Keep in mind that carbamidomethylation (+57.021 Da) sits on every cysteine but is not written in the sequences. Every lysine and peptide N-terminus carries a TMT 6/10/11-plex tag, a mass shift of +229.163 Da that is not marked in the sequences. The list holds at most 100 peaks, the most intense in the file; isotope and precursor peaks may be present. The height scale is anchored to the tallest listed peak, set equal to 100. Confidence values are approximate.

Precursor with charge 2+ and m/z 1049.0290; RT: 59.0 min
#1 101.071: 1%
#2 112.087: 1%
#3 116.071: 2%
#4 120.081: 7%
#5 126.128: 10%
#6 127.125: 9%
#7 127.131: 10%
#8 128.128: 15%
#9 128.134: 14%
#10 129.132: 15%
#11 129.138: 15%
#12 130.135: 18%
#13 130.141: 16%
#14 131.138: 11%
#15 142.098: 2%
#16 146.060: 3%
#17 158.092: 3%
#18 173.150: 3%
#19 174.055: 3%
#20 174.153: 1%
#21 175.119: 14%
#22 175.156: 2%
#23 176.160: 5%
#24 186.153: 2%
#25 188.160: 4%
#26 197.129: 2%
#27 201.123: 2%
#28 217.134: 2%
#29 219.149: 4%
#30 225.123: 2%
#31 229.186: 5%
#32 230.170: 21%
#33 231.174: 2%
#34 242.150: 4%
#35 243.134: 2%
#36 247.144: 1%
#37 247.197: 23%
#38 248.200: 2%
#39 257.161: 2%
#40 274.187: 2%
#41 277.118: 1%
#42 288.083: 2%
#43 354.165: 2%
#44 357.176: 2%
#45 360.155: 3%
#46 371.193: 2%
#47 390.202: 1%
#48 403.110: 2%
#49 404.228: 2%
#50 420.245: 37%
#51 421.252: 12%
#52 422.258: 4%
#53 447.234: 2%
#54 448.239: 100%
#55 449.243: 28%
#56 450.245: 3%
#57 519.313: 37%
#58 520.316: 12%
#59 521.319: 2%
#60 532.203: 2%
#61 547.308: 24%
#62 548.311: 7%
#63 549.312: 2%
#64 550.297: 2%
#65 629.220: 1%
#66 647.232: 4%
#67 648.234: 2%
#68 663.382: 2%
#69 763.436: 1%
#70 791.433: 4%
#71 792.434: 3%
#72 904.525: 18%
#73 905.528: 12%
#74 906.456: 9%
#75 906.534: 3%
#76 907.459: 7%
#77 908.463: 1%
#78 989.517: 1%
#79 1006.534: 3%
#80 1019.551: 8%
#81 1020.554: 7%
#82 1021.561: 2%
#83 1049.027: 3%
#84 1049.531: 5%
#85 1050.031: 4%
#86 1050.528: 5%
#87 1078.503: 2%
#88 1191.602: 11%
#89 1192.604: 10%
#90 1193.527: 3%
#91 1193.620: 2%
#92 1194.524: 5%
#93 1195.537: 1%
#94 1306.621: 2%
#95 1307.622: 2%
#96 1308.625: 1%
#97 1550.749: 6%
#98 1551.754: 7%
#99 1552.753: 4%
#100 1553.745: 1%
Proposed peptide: W[+31.9898]VPFDGDDIQLEFVR, high
Mods: dioxidation on W1
Elemental formula: C94[13C]4H142N21[15N]O29
Monoisotopic mass: 2096.0418 Da
Precursor error: +0.8 ppm
Share of listed intensity explained: 89%
Backbone bonds with an ion: 11 of 14
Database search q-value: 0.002
Source protein: Dolichyl-diphosphooligosaccharide--protein glycosyltransferase 48 kDa subunit (Ddost, O54734)
Species: Mus musculus
Peak identities: 175.12 y1, 274.19 y2, 550.30 y4, 663.38 y5, 904.53 y7, 1019.55 y8, 1191.60 y10, 1550.75 y13, 448.24 b1, 547.31 b2, 791.43 b4, 906.46 b5, 1078.50 b7, 1193.53 b8, 1306.62 b9, 158.09 y1-17, 257.16 y2-17, 404.23 y3-17, 420.25 a1, 519.31 a2, 763.44 a4, 1049.03 precursor(2+), 197.13 internal VP, 219.15 internal FV-28, 225.12 internal LE-18, 242.15 internal IQ, 243.13 internal LE, 247.14 internal FV, 277.12 internal EF, 288.08 internal DGD, 357.18 internal DIQ, 360.16 internal PFD, 371.19 internal QLE, 390.20 internal LEF, 403.11 internal DGDD, 532.20 internal PFDGD, 647.23 internal PFDGDD, 101.07 imm(Q), 112.09 imm(R-17), 120.08 imm(F), 230.17 cleaved tag, 126.13 tag reporter, 127.13 tag reporter, 127.13 tag reporter, 128.13 tag reporter, 128.13 tag reporter, 129.13 tag reporter, 129.14 tag reporter, 130.14 tag reporter, 130.14 tag reporter, 131.14 tag reporter, 231.17 cleaved tag isotope, 421.25 a1 isotope, 422.26 a1 2nd isotope, 449.24 b1 isotope, 450.25 b1 2nd isotope, 520.32 a2 isotope, 521.32 a2 2nd isotope, 548.31 b2 isotope, 549.31 b2 2nd isotope, 648.23 internal PFDGDD isotope, 792.43 b4 isotope, 905.53 y7 isotope, 906.53 y7 2nd isotope, 907.46 b5 isotope, 908.46 b5 2nd isotope, 1020.55 y8 isotope, 1021.56 y8 2nd isotope, 1049.53 precursor(2+) isotope, 1050.03 precursor(2+) 2nd isotope, 1050.53 precursor(2+) 3rd isotope, 1192.60 y10 isotope, 1307.62 b9 isotope, 1308.63 b9 2nd isotope, 1551.75 y13 isotope, 1552.75 y13 2nd isotope, 1553.75 y13 3rd isotope

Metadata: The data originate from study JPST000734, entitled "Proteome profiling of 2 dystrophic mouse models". The sample analysed here came from Mus musculus. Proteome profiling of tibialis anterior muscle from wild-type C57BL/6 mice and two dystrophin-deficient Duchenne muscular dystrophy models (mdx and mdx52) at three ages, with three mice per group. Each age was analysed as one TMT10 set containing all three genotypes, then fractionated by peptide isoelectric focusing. The sample: strain: C57BL/6 background; material: tibialis anterior muscle; health: mixed: healthy and Duchenne muscular dystrophy models; time: 80 weeks of age; multiplexed genotypes: wild type, mdx, mdx52 (3 mice each); fraction: IEF fraction 09. Cleaved with trypsin. Instrument: Q Exactive (fragmentation by HCD).